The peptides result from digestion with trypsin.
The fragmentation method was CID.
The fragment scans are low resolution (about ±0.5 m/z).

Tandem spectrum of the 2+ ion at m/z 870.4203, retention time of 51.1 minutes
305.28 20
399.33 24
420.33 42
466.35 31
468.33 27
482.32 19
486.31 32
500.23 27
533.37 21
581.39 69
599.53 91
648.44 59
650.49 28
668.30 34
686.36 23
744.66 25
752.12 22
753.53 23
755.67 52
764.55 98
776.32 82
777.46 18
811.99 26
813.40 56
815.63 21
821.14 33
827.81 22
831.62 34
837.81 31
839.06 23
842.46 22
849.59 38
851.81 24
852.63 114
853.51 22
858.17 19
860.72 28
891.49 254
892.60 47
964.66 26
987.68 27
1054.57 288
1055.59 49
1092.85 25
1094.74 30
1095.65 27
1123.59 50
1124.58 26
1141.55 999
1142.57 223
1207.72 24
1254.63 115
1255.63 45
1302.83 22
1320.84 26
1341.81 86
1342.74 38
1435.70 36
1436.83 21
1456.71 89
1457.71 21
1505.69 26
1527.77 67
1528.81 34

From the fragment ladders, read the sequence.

Precursor m/z 870.4203 at 2+ works out to 1738.826 Da neutral mass.

y ions in order from the C-terminus, measured from water plus a proton (19.018):
y? 305.28: +286.26 = a stretch of undetermined residues
y? 420.33: +115.05 = D
y? 533.37: +113.04 = L/I
y? 648.44: +115.07 = D
y? 776.32: +127.88 = K/Q
y? 891.49: +115.17 = D
y? 1054.57: +163.08 = Y
y? 1141.55: +86.98 = S
y? 1254.63: +113.08 = L/I
y? 1341.81: +87.18 = S
y? 1456.71: +114.90 = D
y? 1527.77: +71.06 = A
Delta mass, final y ion to intact peptide (MH+): 212.06 = a gap consistent with D + P, or L/I + V

b series | from N-terminus | start H+ (1.007):
b? 399.33: +398.32 = a stretch of undetermined residues
b? 486.31: +86.98 = S
b? 599.53: +113.22 = L/I
b? 686.36: +86.83 = S
b? 849.59: +163.23 = Y
b? 964.66: +115.07 = D
b? 1207.72: +243.06 = a gap consistent with D + K/Q, or E + N, or G + W, or R + S
b? 1320.84: +113.12 = L/I
b? 1435.70: +114.86 = D
Taking water and the last b ion from MH+ leaves 286.12 = a stretch of undetermined residues

Reading, N- to C-terminus: [212.06]ADSLSYD(K/Q)DLD[286.26] (unresolved stretches are given as masses). L stands for leucine or isoleucine, which have the same mass.

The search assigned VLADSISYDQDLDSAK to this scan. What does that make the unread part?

The gap of 212.06 is VL, calculated 212.152.
The gap of 286.26 is SAK, calculated 286.164.
The whole peptide comes to 1738.826 Da, against 1738.826 measured.

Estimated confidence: 0.99
Annotated peaks: 305.28 = y3; 420.33 = y4; 533.37 = y5; 648.44 = y6; 776.32 = y7; 891.49 = y8; 1054.57 = y9; 1141.55 = y10; 1254.63 = y11; 1341.81 = y12; 1456.71 = y13; 1527.77 = y14; 764.55 = y14^2; 821.14 = y15^2; 399.33 = b4; 486.31 = b5; 599.53 = b6; 686.36 = b7; 849.59 = b8; 964.66 = b9; 1207.72 = b11; 1320.84 = b12; 1435.70 = b13; 1123.59 = y10-18; 468.33 = b5-18; 581.39 = b6-18; 831.62 = b8-18; 1302.83 = b12-18; 1505.69 = b14-17; 777.46 = y7 13C; 892.60 = y8 13C; 1055.59 = y9 13C; 1142.57 = y10 13C; 1255.63 = y11 13C; 1342.74 = y12 13C; 1436.83 = b13 13C; 1457.71 = y13 13C; 1528.81 = y14 13C